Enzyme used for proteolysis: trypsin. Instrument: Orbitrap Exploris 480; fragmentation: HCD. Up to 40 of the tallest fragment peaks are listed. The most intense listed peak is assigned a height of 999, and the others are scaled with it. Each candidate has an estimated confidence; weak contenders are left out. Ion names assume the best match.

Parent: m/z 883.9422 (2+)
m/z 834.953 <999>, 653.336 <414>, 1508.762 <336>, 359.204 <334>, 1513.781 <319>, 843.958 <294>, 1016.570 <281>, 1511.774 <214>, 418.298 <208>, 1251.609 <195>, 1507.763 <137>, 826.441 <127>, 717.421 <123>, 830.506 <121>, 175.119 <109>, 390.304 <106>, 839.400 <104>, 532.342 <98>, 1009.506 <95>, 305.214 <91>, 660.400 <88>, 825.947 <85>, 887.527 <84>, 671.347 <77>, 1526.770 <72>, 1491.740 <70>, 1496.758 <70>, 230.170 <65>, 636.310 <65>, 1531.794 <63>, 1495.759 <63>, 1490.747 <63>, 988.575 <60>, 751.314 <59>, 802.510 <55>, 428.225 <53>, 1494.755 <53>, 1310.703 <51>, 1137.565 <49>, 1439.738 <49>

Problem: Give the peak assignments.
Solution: 175.119 y1; 359.204 y3; 751.314 y6; 418.298 b1; 532.342 b2; 660.400 b3; 717.421 b4; 830.506 b5; 887.527 b6; 1016.570 b7; 428.225 y4-H3PO4; 653.336 y6-H3PO4; 839.400 y8-H3PO4; 1009.506 y10-H3PO4; 1137.565 y11-H3PO4; 1251.609 y12-H3PO4; 1310.703 b10-H3PO4; 390.304 a1; 802.510 a5; 988.575 a7; 834.953 precursor-H3PO4++; 305.214 cleaved tag

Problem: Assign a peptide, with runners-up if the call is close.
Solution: (+304.21)-LNQGIGEPQS(+79.97)PSR [0.99]

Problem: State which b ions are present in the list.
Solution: b1, b2, b3, b4, b5, b6 and b7.

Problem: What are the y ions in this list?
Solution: y1, y3 and y6.

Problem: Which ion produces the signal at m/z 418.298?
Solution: Peak m/z 418.298 -> b1: the first residue (L), charge 1+.